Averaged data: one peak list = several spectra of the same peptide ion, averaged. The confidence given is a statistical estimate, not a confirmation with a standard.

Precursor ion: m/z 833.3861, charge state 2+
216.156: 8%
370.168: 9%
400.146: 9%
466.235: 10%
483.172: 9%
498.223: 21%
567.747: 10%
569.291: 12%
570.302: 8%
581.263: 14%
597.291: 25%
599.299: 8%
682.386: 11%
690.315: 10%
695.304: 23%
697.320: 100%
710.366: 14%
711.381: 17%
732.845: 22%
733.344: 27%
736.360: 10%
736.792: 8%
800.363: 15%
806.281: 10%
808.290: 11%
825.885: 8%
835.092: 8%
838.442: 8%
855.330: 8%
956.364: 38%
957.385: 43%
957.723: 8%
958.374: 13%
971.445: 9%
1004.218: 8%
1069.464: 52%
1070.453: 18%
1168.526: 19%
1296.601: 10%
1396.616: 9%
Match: SNAPQVITC[Carbamidomethyl]NDYQR (prob. 0.99)
Mods: carbamidomethylation on C9 | Elemental formula: C68H108N22O25S | Monoisotopic mass: 1664.7577 Da | Share of listed intensity explained: 66% | Order taken from the database: S1-N2, Y12-R14
Matched peaks:
y3 466.235
y4 581.263
y5 695.304
y6 855.330
y7 956.364
y8 1069.464
y9 1168.526
y10 1296.601
y11(2+) 697.320
y12(2+) 732.845
b4 370.168
b5 498.223
b6 597.291
b7 710.366
b9 971.445
a6 569.291
a7 682.386
a6 M+1 570.302
y12(2+) M+1 733.344
y8 M+1 1070.453

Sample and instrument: Sample species: Zea mays. Fragmentation type: CID.